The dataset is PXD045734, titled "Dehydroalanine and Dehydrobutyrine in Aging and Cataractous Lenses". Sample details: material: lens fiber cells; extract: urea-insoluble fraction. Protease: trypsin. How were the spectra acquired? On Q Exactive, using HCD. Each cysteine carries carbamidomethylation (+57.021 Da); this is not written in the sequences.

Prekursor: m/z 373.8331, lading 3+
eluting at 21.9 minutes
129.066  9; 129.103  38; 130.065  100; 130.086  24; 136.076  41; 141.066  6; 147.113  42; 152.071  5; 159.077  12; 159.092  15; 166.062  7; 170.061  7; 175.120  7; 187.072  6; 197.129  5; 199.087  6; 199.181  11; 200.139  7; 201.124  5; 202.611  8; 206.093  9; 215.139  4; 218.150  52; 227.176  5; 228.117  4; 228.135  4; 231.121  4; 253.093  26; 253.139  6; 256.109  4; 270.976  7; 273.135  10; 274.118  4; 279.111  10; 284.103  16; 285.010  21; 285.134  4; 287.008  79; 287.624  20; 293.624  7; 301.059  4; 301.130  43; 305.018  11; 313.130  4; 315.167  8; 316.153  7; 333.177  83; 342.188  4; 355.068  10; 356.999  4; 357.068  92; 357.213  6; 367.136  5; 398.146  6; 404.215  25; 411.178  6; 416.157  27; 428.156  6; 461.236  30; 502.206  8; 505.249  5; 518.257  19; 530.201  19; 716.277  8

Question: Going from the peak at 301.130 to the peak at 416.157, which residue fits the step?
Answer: With a residue mass of 115.027, aspartate (D) matches the gap of 115.027.

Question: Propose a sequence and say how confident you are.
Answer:
* YHDWGGADAK - confident

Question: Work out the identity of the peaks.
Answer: 333.177 is y3, 218.150 is y2, 301.130 is b2, 147.113 is y1, 136.076 is immonium Y, 129.103 is y1-H2O, 461.236 is y5, 416.157 is b3, 253.093 is int(HD), 404.215 is y4, 130.086 is y1-NH3, 518.257 is y6, 159.092 is immonium W, 159.077 is int(AD-CO), 273.135 is a2, 129.066 is int(GA), 716.277 is b6, 315.167 is y3-H2O, 202.611 is y4^2+, 316.153 is y3-NH3, 200.139 is y2-H2O, 398.146 is b3-H2O, 187.072 is int(AD), 201.124 is y2-NH3, 231.121 is y5^2+

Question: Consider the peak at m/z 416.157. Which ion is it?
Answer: The signal at m/z 416.157 corresponds to b3, namely the first 3 residues (YHD), charge 1+.

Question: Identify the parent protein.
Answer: Gamma-crystallin A (CRYGA, P11844), residues 154 to 163.

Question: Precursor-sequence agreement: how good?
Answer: The calculated m/z equals 373.8333; accordingly, the error equals -0.6 ppm.